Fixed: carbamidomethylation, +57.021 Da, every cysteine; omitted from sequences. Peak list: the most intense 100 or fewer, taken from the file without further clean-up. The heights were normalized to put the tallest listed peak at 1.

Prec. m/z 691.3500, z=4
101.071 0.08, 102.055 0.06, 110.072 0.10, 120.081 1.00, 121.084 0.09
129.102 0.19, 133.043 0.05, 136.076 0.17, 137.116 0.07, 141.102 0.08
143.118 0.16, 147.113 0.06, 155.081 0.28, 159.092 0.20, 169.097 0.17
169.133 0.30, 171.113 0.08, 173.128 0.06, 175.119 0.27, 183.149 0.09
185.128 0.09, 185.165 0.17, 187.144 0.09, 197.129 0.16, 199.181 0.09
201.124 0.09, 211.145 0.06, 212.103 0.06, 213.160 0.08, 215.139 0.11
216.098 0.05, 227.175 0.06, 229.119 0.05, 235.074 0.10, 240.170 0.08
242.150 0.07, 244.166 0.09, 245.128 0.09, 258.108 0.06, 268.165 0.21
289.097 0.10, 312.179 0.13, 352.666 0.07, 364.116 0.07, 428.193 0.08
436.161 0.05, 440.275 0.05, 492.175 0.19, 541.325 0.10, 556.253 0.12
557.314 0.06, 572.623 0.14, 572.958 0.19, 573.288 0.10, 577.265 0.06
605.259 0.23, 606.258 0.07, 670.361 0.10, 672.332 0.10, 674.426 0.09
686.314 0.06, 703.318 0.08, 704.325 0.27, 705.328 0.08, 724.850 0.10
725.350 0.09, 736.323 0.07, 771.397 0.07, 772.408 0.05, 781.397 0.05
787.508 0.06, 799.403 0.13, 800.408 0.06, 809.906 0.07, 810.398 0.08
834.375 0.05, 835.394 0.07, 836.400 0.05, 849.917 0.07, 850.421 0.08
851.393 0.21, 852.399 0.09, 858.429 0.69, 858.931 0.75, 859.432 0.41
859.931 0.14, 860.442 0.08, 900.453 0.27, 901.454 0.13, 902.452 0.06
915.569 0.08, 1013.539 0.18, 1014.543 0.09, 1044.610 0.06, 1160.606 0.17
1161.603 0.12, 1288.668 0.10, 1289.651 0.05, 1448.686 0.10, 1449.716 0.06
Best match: SM(+15.99)EQIVFPVPGICQFLTEETKHR
Match confidence: 99%
Formula: C122H192N32O37S2
Intensity explained: 77%
Cleavages seen: 20 of 22
Organism: Homo sapiens
Precursor neutral mass: 2761.371 Da
Order taken from the database: S1-M2, P8-V9
Fragment assignments: 101.071 (imm(Q)), 102.055 (imm(E)), 110.072 (imm(H)), 120.081 (imm(F)), 121.084 (imm(F) 13C), 133.043 (imm(C(cam))), 143.118 (int GI-CO), 155.081 (int PG), 169.133 (int PV-CO), 171.113 (int GI), 175.119 (y1), 185.165 (int IV-CO), 187.144 (int LT-CO), 197.129 (int PV), 213.160 (int IV), 215.139 (int LT), 235.074 (b2), 242.150 (int QI), 245.128 (int FP), 258.108 (int EQ), 268.165 (int PGI), 289.097 (int CQ), 312.179 (y2), 364.116 (b3), 428.193 (int PGIC), 440.275 (y3), 492.175 (b4), 541.325 (y4), 556.253 (int PGICQ), 572.623 (y14+++), 572.958 (y14+++ 13C), 573.288 (y14+++ 13C2), 577.265 (a5), 605.259 (b5), 606.258 (b5 13C), 670.361 (y5), 686.314 (b6-H2O), 703.318 (int PGICQF), 704.325 (b6), 705.328 (b6 13C), 724.850 (y11++), 725.350 (y11++ 13C), 781.397 (y12++), 799.403 (y6), 800.408 (y6 13C), 809.906 (y13++), 834.375 (b7-NH3), 849.917 (y14-NH3++), 850.421 (y14-NH3++ 13C), 851.393 (b7), 852.399 (b7 13C), 858.429 (y14++), 858.931 (y14++ 13C), 859.432 (y14++ 13C2), 859.931 (y14++ 13C3), 900.453 (y7), 901.454 (y7 13C), 902.452 (y7 13C2), 1013.539 (y8), 1014.543 (y8 13C), 1160.606 (y9), 1161.603 (y9 13C), 1288.668 (y10), 1448.686 (y11)

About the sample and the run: Organism: Homo sapiens. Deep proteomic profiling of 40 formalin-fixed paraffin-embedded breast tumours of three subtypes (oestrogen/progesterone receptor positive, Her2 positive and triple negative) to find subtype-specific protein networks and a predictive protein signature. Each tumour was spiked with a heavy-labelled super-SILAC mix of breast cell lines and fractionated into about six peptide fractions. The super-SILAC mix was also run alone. Sample conditions: material: breast tumour tissue (FFPE) spiked with super-SILAC mix. Cleaved with trypsin. Fragmentation was carried out by HCD.